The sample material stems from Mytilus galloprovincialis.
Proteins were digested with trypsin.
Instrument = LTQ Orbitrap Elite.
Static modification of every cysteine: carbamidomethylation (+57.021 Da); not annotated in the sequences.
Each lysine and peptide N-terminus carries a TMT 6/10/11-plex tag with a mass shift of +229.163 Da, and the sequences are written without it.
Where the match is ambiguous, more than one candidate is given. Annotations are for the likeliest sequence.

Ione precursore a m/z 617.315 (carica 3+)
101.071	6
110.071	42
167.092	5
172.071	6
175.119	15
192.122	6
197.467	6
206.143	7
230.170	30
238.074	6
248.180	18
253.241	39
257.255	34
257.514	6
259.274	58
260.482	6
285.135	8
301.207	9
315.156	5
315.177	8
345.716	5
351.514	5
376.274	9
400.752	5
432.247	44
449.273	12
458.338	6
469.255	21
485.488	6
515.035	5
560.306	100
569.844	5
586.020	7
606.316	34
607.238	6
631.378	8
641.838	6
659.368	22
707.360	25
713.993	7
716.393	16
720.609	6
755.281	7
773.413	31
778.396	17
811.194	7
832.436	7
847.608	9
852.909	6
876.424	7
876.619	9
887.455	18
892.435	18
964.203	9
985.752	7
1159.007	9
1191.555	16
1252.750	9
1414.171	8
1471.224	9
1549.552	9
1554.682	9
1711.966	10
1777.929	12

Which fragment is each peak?
mz,ion
175.119,y1
469.255,y3
606.316,y4
707.360,y5
778.396,y6
892.435,y7
1191.555,y11
301.207,b1
432.247,b2
560.306,b3
659.368,b4
716.393,b5
773.413,b6
887.455,b7
631.378,a4
172.071,internal-GN
285.135,internal-HF
101.071,imm Q
110.071,imm H
230.170,intact tag

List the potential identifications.
AMQVGGNANATHFFR [99%]

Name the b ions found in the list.
b1, b2, b3, b4, b5, b6 and b7.

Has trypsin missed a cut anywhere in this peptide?
Zero.

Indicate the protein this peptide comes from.
ADP-ribosylation factor GTPase-activating protein 2/3 (MGAL_10B027354, A0A8B6GV74), residues 79 to 93.